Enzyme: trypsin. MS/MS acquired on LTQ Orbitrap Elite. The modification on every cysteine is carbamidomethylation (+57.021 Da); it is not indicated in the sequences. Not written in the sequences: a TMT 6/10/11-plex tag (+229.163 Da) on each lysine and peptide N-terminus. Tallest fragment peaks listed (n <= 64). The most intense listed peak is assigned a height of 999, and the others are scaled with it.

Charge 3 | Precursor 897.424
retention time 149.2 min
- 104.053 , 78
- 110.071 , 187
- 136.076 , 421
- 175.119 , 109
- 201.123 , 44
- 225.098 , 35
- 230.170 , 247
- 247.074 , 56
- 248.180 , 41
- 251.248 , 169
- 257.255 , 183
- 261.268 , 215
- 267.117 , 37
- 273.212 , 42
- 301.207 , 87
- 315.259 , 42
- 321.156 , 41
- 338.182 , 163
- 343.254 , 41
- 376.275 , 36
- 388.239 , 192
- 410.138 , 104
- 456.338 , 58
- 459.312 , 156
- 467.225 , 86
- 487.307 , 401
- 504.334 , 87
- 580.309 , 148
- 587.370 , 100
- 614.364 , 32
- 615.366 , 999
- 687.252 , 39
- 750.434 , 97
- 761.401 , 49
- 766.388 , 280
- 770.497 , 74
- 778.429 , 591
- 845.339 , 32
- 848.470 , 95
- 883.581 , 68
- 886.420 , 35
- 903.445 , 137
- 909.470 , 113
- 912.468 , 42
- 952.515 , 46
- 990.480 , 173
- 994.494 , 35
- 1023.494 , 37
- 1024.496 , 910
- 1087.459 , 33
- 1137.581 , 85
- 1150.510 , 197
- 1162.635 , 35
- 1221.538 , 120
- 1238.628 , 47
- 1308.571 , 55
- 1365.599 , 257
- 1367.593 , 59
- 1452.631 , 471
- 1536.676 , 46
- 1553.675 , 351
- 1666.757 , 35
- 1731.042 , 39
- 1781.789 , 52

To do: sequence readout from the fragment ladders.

Precursor at m/z 897.424 and 3+, hence neutral mass 2689.250 Da.

y-ion series, C-terminus onward, starting at 19.018 (water plus a proton):
y1 175.119: +156.101 = R
y2 338.182: +163.063 = Y
y3 467.225: +129.043 = E
y4 580.309: +113.084 = L/I
y5 766.388: +186.079 = W
y6 903.445: +137.057 = H
y7 990.480: +87.035 = S
y8 1150.510: +160.030 = C(+57.02)
y9 1221.538: +71.028 = A
y10 1308.571: +87.033 = S
y11 1365.599: +57.028 = G
y12 1452.631: +87.032 = S
y13 1553.675: +101.044 = T
y14 1666.757: +113.082 = L/I
y15 1781.789: +115.032 = D
Intact peptide (MH+) less the final y ion: 908.47 = a stretch of undetermined residues

b fragments, read from the N-terminus, starting with one proton (1.007):
b1 301.207: +300.200 = A with the terminal +229.16
b2 388.239: +87.032 = S
b3 487.307: +99.068 = V
b4 615.366: +128.059 = Q
b5 778.429: +163.063 = Y
b6 909.470: +131.041 = M
b7 1024.496: +115.026 = D
b8 1137.581: +113.085 = L/I
b9 1238.628: +101.047 = T

With a calculated mass of 2689.247 Da, ASVQYMDLTSGSACSHWLEYR is the matched peptide. These steps cannot tell L from I.

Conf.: near certain
Explained peaks:
y1 +R: 175.119
y2 +Y: 338.182
y3 +E: 467.225
y4 +L: 580.309
y5 +W: 766.388
y6 +H: 903.445
y7 +S: 990.480
y8 +C: 1150.510
y9 +A: 1221.538
y10 +S: 1308.571
y11 +G: 1365.599
y12 +S: 1452.631
y13 +T: 1553.675
y14 +L: 1666.757
y15 +D: 1781.789
b1 +A: 301.207
b2 +S: 388.239
b3 +V: 487.307
b4 +Q: 615.366
b5 +Y: 778.429
b6 +M: 909.470
b7 +D: 1024.496
b8 +L: 1137.581
b9 +T: 1238.628
y2-NH3: 321.156
y6-NH3: 886.420
b5-NH3: 761.401
a1: 273.212
a3: 459.312
a4: 587.370
a5: 750.434
int SH: 225.098
int MD: 247.074
int YMD: 410.138
immonium M: 104.053
immonium H: 110.071
immonium Y: 136.076
cleaved tag: 230.170